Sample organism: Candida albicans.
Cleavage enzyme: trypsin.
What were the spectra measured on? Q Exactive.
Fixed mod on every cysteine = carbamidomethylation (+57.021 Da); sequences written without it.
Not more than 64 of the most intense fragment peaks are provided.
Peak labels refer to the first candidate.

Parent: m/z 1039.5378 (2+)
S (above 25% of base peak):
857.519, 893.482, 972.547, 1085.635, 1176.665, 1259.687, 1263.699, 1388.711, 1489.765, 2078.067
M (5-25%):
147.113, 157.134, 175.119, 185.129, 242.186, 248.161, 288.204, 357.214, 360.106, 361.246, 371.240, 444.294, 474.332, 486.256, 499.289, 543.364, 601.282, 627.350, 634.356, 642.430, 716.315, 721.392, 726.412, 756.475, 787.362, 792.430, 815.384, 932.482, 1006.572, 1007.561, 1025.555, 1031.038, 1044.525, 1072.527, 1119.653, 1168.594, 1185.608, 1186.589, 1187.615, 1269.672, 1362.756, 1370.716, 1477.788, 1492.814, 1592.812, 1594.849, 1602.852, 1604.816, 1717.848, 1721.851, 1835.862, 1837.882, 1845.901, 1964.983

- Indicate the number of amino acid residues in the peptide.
  It contains 19 residues.

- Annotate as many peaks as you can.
  y1 +K: 147.113
y2 +T: 248.161
y3 +L: 361.246
y4 +L: 474.332
y5 +C: 634.356
y6 +S: 721.392
y7 +A: 792.430
y8 +T: 893.482
y9 +I: 1006.572
y10 +L: 1119.653
y11 +G: 1176.665
y12 +S: 1263.699
y13 +V: 1362.756
y14 +D: 1477.788
y15 +N[+0.9840]: 1592.812
y16 +E: 1721.851
y18 +KD: 1964.983
b2 +LK: 242.186
b3 +D: 357.214
b4 +E: 486.256
b5 +N[+0.9840]: 601.282
b6 +D: 716.315
b7 +V: 815.384
b10 +SGL: 1072.527
b11 +I: 1185.608
b16: 1717.848
b11-NH3: 1168.594
a10: 1044.525
precursor-NH3^2: 1031.038
precursor: 2078.067
int. DEN[+0.9840]: 360.106

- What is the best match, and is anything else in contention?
  LKDEN[+0.9840]DVSGLITASCLLTK [99%]

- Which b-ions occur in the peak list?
  b2, b3, b4, b5, b6, b7, b10, b11 and b16.